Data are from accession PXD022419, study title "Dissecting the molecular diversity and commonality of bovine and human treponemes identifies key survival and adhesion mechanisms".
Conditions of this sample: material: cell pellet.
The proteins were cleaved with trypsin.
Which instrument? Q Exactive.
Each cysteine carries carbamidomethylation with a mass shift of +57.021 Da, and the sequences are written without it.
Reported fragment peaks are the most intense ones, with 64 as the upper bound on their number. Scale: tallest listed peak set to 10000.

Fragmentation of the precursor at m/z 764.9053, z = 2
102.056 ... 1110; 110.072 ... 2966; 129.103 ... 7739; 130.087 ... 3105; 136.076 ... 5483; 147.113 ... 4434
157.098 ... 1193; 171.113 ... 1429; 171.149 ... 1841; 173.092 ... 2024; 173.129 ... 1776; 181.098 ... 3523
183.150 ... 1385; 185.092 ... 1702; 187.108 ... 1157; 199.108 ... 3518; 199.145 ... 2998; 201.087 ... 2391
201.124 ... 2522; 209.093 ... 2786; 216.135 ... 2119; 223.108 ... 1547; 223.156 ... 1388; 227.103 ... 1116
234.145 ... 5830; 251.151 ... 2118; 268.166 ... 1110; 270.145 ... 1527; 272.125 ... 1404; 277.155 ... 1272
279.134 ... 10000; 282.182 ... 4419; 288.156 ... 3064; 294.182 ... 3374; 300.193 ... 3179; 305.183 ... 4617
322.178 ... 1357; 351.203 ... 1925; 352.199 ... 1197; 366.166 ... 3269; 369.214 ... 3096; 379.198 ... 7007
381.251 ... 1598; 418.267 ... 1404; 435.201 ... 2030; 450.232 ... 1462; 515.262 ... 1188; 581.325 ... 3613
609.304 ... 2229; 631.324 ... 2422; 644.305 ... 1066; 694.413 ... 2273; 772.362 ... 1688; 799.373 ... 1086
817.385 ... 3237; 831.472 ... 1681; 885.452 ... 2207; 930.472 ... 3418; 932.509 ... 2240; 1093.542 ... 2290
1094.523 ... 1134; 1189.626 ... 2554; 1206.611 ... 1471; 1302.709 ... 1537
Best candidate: EPLGAETHLYLASK [almost certain]
Monoisotopic mass: 1527.7933 Da | Precursor mass error: +1.8 ppm
Fragment ions:
- a1, 102.056
- imm. H, 110.072
- y1-H2O, 129.103
- y1-NH3, 130.087
- imm. Y, 136.076
- y1, 147.113
- int LG, 171.113
- int AE-CO, 173.092
- a2, 199.108
- int AE, 201.087
- b2-H2O, 209.093
- y2-H2O, 216.135
- int HL-CO, 223.156
- b2, 227.103
- y2, 234.145
- int HL, 251.151
- int PLG, 268.166
- int LY, 277.155
- y3-NH3, 288.156
- y3, 305.183
- b3-H2O, 322.178
- int THL, 352.199
- b4-H2O, 379.198
- y4, 418.267
- b5-H2O, 450.232
- int THLY, 515.262
- y5, 581.325
- y6, 694.413
- b8-H2O, 817.385
- y7, 831.472
- b9-H2O, 930.472
- b10-H2O, 1093.542
- y11, 1189.626
- b11-H2O, 1206.611
- y12, 1302.709